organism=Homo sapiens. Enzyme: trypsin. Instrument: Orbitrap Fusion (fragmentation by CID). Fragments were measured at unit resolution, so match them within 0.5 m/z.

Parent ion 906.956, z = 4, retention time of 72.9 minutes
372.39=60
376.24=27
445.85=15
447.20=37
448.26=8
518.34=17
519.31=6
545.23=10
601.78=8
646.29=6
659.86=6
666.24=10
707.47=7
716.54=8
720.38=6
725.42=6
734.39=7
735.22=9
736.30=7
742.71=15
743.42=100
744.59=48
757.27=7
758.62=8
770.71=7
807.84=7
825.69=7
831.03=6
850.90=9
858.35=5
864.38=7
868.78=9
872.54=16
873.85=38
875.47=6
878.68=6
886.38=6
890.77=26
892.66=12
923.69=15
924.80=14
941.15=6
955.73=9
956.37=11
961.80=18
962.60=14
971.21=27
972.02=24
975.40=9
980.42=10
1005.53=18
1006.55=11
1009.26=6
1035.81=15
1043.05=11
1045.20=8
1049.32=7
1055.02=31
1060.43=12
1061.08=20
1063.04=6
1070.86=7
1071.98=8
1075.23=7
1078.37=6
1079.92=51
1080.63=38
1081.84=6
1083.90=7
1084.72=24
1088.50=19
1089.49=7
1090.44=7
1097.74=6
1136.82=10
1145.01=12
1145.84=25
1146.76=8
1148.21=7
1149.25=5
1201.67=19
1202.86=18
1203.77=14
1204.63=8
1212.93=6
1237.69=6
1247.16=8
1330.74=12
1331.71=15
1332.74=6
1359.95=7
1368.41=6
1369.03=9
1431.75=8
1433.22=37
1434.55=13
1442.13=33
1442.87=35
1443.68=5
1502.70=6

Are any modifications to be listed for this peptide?
Yes, namely a TMT 6/10/11-plex tag on the N-terminus and a TMT 6/10/11-plex tag on K29.

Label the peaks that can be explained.
372.39 = y5^2, 376.24 = y1, 445.85 = y6^2, 447.20 = y2, 448.26 = y2 isotope, 518.34 = y3, 519.31 = y3 isotope, 646.29 = y4, 725.42 = y5-H2O, 734.39 = y11^2, 743.42 = y5, 744.59 = y5 isotope, 872.54 = y6-H2O, 890.77 = y14^2, 923.69 = b15^2, 941.15 = y15^2, 971.21 = b16-H2O^2, 975.40 = b7, 1005.53 = y7, 1006.55 = y7 isotope, 1079.92 = b18^2, 1088.50 = b8, 1089.49 = b8 isotope, 1097.74 = y18^2, 1145.01 = b19^2, 1148.21 = y19^2, 1201.67 = b9, 1330.74 = b10, 1431.75 = b11, 1442.13 = b24^2, 1502.70 = b12

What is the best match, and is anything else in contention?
{"(tmt)-ALESSEELLETANQTLQAMDSEDFPQAAK(tmt)": "near certain"}

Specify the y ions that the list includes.
y1, y2, y3, y4, y5, y6, y7, y11, y14, y15, y18 and y19.

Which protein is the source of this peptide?
Fibronectin type III and SPRY domain-containing protein 1 (FSD1, Q9BTV5), residues 90 to 118.